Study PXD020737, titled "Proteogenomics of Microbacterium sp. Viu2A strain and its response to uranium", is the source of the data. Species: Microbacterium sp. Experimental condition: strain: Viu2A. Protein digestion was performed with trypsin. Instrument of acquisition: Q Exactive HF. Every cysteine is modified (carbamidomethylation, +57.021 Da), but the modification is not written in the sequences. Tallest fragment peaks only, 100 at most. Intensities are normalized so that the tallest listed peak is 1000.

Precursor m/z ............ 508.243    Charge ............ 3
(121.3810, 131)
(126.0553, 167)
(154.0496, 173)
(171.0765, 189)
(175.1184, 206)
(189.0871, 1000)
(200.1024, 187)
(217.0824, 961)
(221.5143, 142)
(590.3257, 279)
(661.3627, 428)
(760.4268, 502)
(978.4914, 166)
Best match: SEEAQAM(ox)VASEAKR
Probability correct: 90%
Calculated monoisotopic mass: 1521.7093 Da; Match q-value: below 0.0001; From protein: 30S ribosomal protein S6 (rpsF, A0ACD4B662); Location: 94-107; Neutral mass: 1521.707 Da; Order not shown by the fragments: S1-E2, E3-Q5, A6-M7, S10-K13
Interpreted peaks: 175.12: y1, 189.09: a2, 200.10: int. AQ, 217.08: b2, 590.33: y5, 661.36: y6, 760.43: y7, 978.49: y9